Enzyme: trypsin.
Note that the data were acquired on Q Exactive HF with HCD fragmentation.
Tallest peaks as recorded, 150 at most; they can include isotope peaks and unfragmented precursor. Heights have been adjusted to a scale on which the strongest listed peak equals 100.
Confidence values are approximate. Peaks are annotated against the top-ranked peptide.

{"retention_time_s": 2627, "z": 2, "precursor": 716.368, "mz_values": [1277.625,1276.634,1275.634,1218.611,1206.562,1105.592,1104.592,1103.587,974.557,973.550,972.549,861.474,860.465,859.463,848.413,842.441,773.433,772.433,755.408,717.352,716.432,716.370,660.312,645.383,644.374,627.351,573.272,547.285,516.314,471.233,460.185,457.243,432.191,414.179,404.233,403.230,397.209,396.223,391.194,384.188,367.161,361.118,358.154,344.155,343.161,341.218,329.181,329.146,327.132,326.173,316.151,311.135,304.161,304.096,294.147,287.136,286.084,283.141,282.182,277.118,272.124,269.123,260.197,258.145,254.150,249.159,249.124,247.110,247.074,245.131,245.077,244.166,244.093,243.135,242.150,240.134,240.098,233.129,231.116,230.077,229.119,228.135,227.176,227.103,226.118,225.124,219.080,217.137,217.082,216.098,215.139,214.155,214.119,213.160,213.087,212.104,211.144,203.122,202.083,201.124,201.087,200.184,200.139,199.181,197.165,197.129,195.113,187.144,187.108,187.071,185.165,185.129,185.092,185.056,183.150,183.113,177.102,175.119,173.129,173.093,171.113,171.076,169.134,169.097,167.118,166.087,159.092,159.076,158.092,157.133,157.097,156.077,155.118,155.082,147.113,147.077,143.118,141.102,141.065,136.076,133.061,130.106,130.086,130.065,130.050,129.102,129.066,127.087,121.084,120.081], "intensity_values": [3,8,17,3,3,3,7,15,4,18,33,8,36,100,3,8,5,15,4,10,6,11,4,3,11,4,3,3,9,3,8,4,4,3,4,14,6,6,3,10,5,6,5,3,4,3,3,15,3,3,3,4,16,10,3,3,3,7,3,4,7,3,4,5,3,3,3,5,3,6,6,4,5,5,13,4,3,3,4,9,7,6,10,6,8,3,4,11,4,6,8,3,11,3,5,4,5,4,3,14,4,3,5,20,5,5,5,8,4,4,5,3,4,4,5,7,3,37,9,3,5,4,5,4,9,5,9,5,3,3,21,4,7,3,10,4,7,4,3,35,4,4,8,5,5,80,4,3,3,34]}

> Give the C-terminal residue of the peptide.
Arginine, R.

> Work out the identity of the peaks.
y1: 175.12
y2: 304.16
y3: 403.23
y4: 516.31
y5: 644.37
y6: 772.43
y7: 859.46
y8: 972.55
y9: 1103.59
y10: 1218.61
y11: 1275.63
b2: 157.10
b3: 214.12
b4: 329.15
b5: 460.19
b6: 573.27
y1-NH3: 158.09
y2-NH3: 287.14
y5-NH3: 627.35
y6-NH3: 755.41
y7-NH3: 842.44
b4-H2O: 311.14
a2: 129.10
a5: 432.19
precursor++: 716.37
int(IS-CO): 173.13
int(IS-H2O): 183.11
int(LV-CO): 185.17
int(IS): 201.12
int(LV): 213.16
int(QL-CO): 214.16
int(SQ): 216.10
int(MI-CO): 217.14
int(DM-CO): 219.08
int(VE): 229.12
int(QL): 242.15
int(MI): 245.13
int(DM): 247.07
int(VGD): 272.12
int(GDM): 304.10
int(ISQ): 329.18
int(QLV): 341.22
int(SQQ): 344.16
int(ISQQ): 457.24
y3 M+1: 404.23
y6 M+1: 773.43
y7 M+1: 860.47
y7 M+2: 861.47
y8 M+1: 973.55
y8 M+2: 974.56
y9 M+1: 1104.59
y9 M+2: 1105.59
y11 M+1: 1276.63

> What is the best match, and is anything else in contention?
GVGDMISQQLVER 99%

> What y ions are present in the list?
y1, y2, y3, y4, y5, y6, y7, y8, y9, y10 and y11.

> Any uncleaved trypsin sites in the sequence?
No missed cleavages.